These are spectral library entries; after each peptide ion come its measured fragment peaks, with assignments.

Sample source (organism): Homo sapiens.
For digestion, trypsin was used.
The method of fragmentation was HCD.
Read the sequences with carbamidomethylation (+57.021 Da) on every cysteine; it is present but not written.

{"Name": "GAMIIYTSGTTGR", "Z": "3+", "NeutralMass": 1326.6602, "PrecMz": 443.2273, "peak_list": [[578.289,100,"y6"],[491.257,78,"y5"],[136.076,68,"imm. Y"],[217.137,62,"internal-MI-CO"],[679.336,52,"y7"],[260.106,46,"b3"],[824.388,43,"y8-H2O"],[661.326,41,"y7-H2O"],[842.399,37,"y8"],[245.132,37,"internal-MI"],[560.278,36,"y6-H2O"],[333.188,35,"y3"],[199.180,35,"internal-II-CO"],[249.160,32,"internal-IY-CO"],[373.190,28,"b4"],[434.235,27,"y4"],[686.423,26],[658.423,24],[787.466,23],[237.125,22,"y5-H2O²⁺"],[129.066,22,"b2"],[215.085,21],[488.320,19],[643.316,17],[227.175,17,"internal-II"],[280.643,16,"y6-H2O²⁺"],[345.194,16,"a4"],[254.149,16],[277.154,15,"internal-IY"],[175.119,15,"y1"],[516.314,14],[473.244,14,"y5-H2O"],[201.123,14],[806.377,14],[172.116,14],[183.113,14],[412.698,13,"y8-H2O²⁺"],[232.140,13,"y2"],[587.388,12],[937.473,12,"y9-H2O"]]}
Estimated probability: 99%

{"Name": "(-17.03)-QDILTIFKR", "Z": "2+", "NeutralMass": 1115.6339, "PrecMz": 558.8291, "peak_list": [[664.418,100,"y5"],[563.370,44,"y4"],[450.285,43,"y3"],[777.503,29,"y6"],[175.120,19,"y1"],[536.275,18,"b5-H2O"],[389.255,13,"y6²⁺"],[312.158,13,"a3"],[332.712,12,"y5²⁺"],[554.286,11,"b5"],[340.153,11,"b3"],[303.216,9,"y2"],[215.140,8,"internal-LT"],[453.237,7,"b4"],[549.823,7,"p-H2O²⁺"],[425.242,7,"a4"],[187.145,6,"internal-LT-CO"],[129.103,4],[433.259,4,"y3-NH3"],[445.797,4,"y7²⁺"],[647.397,3,"y5-NH3"],[620.394,3],[310.215,3],[276.172,3,"internal-FK"],[649.359,3,"b6-H2O"],[197.128,3,"internal-LT-H2O"],[759.490,3,"y6-H2O"],[380.749,3],[621.376,2],[314.171,2],[380.248,2,"y6-H2O²⁺"],[646.408,2,"y5-H2O"],[286.187,2,"y2-NH3"],[199.180,2,"internal-IL-CO"],[282.188,2,"y4²⁺"],[227.066,1,"b2"],[227.175,1,"internal-IL"],[674.407,1],[546.338,1,"y4-NH3"]]}
Estimated probability: 99%

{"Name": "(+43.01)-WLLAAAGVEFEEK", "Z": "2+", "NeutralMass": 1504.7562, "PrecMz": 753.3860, "peak_list": [[343.176,100,"b2"],[230.092,90,"b1"],[187.086,63],[456.260,42,"b3"],[527.297,29,"b4"],[552.268,28,"y4"],[159.092,27,"imm. W"],[1050.508,25,"y10"],[908.437,24,"y8"],[837.397,24,"y7"],[979.473,20,"y9"],[1163.590,18,"y11"],[681.308,17,"y5"],[133.086,15],[276.155,14,"y2"],[277.118,13,"internal-EF"],[258.144,12,"y2-H2O"],[202.097,12,"a1"],[405.198,11,"y3"],[598.333,11,"b5"],[406.159,10,"internal-EFE"],[663.292,10,"y5-H2O"],[387.187,9,"y3-H2O"],[130.065,9],[129.102,9,"y1-H2O"],[286.140,8,"internal-GVE"],[147.112,8,"y1"],[300.170,8],[1203.310,8],[973.351,7],[930.042,7],[1178.466,7],[820.107,7],[357.175,6,"internal-AGVE"],[244.166,6],[1393.243,6],[1110.881,6],[1381.750,6],[226.118,5],[723.372,5]]}
Estimated probability: 99%

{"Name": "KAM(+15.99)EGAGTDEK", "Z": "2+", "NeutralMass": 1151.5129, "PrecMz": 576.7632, "peak_list": [[293.020,100],[129.102,93,"y1-H2O"],[258.144,58,"y2-H2O"],[276.155,46,"y2"],[813.373,33,"b9-CH4SO"],[147.113,32,"y1"],[544.764,32,"p-CH4SO²⁺"],[309.016,30],[877.369,28,"b9"],[130.086,28,"y1-NH3"],[307.009,27],[677.310,26,"y7"],[960.425,26,"y10-CH4SO"],[889.388,23,"y9-CH4SO"],[1024.422,21,"y10"],[806.353,17,"y8"],[549.250,14,"y5"],[536.252,13],[200.139,12,"b2"],[953.392,11,"y9"],[391.181,11,"y3"],[942.418,10,"b10-CH4SO"],[240.134,10],[155.118,9],[175.119,8],[620.286,8,"y6"],[1025.411,8],[788.334,7,"y8-H2O"],[535.758,7],[558.296,7],[961.415,7],[277.086,7,"internal-M(+15.99)E"],[402.161,7],[418.274,7],[540.276,7,"b6-CH4SO"],[183.113,6,"b2-NH3"],[234.145,6],[1006.397,6],[531.241,6,"y5-H2O"],[345.140,6,"internal-AGTD"]]}
Estimated probability: 99%